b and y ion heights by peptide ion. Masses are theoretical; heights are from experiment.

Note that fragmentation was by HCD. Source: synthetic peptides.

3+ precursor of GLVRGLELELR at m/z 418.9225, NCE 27
171.113 | 70 "b2"
175.119 | 80 "y1"
265.668 | 40 "y4^2+"
288.203 | 170 "y2"
417.246 | 300 "y3"
426.282 | 30 "b4"
483.304 | 40 "b5"
493.293 | 100 "y8^2+"
530.330 | 290 "y4"
542.827 | 1000 "y9^2+"
596.388 | 120 "b6"
659.372 | 90 "y5"
725.430 | 240 "b7"
829.478 | 20 "y7"
838.515 | 20 "b8"

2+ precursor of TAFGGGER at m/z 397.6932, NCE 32
173.092 | 340 "b2"
175.119 | 140 "y1"
311.651 | 50 "y6^2+"
361.183 | 20 "y3"
418.204 | 200 "y4"
475.226 | 890 "y5"
622.294 | 1000 "y6"
693.331 | 100 "y7"

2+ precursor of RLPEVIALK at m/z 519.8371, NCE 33
147.113 | 470 "y1"
260.197 | 280 "y2"
270.192 | 30 "b2"
298.182 | 70 "b5^2+"
331.234 | 170 "y3"
354.724 | 120 "b6^2+"
385.245 | 10 "y7^2+"
390.242 | 80 "b7^2+"
444.318 | 30 "y4"
496.288 | 190 "b4"
543.386 | 20 "y5"
595.356 | 650 "b5"
708.440 | 460 "b6"
769.482 | 50 "y7"
779.477 | 1000 "b7"
882.566 | 20 "y8"
892.561 | 430 "b8"

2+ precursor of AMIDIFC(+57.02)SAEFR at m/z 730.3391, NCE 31
175.119 | 50 "y1"
203.085 | 380 "b2"
316.169 | 70 "b3"
322.187 | 120 "y2"
431.196 | 280 "b4"
451.230 | 50 "y3"
458.703 | 20 "y7^2+"
522.267 | 60 "y4"
544.280 | 40 "b5"
609.299 | 200 "y5"
691.348 | 10 "b6"
769.330 | 460 "y6"
916.398 | 1000 "y7"
1029.482 | 290 "y8"
1144.509 | 610 "y9"
1257.593 | 200 "y10"

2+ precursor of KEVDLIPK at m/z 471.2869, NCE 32
147.113 | 140 "y1"
244.166 | 1000 "y2"
258.145 | 40 "b2"
357.213 | 50 "b3"
357.250 | 20 "y3"
470.334 | 20 "y4"
472.240 | 80 "b4"
585.324 | 200 "b5"
684.429 | 90 "y6"
698.408 | 180 "b6"
795.461 | 10 "b7"
813.472 | 90 "y7"

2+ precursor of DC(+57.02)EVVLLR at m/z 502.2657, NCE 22
175.119 | 110 "y1"
276.065 | 630 "b2"
288.203 | 150 "y2"
401.287 | 360 "y3"
405.107 | 490 "b3"
444.752 | 100 "y7^2+"
500.355 | 830 "y4"
504.176 | 360 "b4"
599.424 | 660 "y5"
603.244 | 110 "b5"
716.328 | 60 "b6"
728.466 | 1000 "y6"
829.412 | 30 "b7"

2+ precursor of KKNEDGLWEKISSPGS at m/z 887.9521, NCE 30
163.071 | 20 "y2"
257.197 | 100 "b2"
260.124 | 1000 "y3"
347.156 | 180 "y4"
371.240 | 40 "b3"
434.188 | 20 "y5"
500.283 | 40 "b4"
547.272 | 30 "y6"
550.772 | 10 "b9^2+"
614.820 | 70 "b10^2+"
615.310 | 180 "b5"
671.362 | 80 "b11^2+"
675.367 | 90 "y7"
714.878 | 60 "b12^2+"
758.394 | 150 "b13^2+"
785.415 | 110 "b7"
804.410 | 50 "y8"
806.920 | 30 "b14^2+"
823.905 | 40 "y15^2+"
835.431 | 40 "b15^2+"
971.495 | 80 "b8"
990.489 | 50 "y9"
1100.537 | 110 "b9"
1160.595 | 40 "y11"
1228.632 | 50 "b10"
1341.716 | 50 "b11"
1428.748 | 20 "b12"
1515.780 | 30 "b13"

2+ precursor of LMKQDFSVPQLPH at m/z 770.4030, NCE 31
156.077 | 390 "y1"
245.132 | 70 "b2"
253.130 | 1000 "y2"
366.214 | 100 "y3"
373.227 | 30 "b3"
494.272 | 20 "y4"
501.285 | 110 "b4"
587.800 | 10 "b10^2+"
591.325 | 610 "y5"
616.312 | 60 "b5"
648.341 | 160 "y11^2+"
690.393 | 40 "y6"
713.861 | 40 "y12^2+"
763.381 | 60 "b6"
777.425 | 60 "y7"
850.413 | 30 "b7"
924.494 | 70 "y8"
949.481 | 130 "b8"
1039.521 | 90 "y9"
1167.579 | 60 "y10"
1174.593 | 40 "b10"
1287.677 | 70 "b11"
1295.674 | 20 "y11"

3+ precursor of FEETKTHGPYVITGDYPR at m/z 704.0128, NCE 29
175.119 | 160 "y1"
272.172 | 60 "y2"
277.118 | 480 "b2"
406.161 | 110 "b3"
435.235 | 400 "y3"
514.246 | 50 "b9^2+"
550.262 | 100 "y4"
590.803 | 90 "y10^2+"
595.777 | 190 "b10^2+"
607.283 | 460 "y5"
645.312 | 420 "b11^2+"
687.844 | 190 "y12^2+"
701.854 | 230 "b12^2+"
708.331 | 1000 "y6"
736.351 | 80 "b6"
738.367 | 110 "y13^2+"
752.378 | 60 "b13^2+"
780.888 | 110 "b14^2+"
802.415 | 140 "y14^2+"
821.415 | 670 "y7"
838.402 | 60 "b15^2+"
852.939 | 200 "y15^2+"
873.410 | 80 "b7"
917.460 | 560 "y16^2+"
920.484 | 210 "y8"
930.432 | 120 "b8"
981.981 | 150 "y17^2+"
1083.547 | 120 "y9"
1180.600 | 80 "y10"
1237.621 | 120 "y11"
1289.616 | 90 "b11"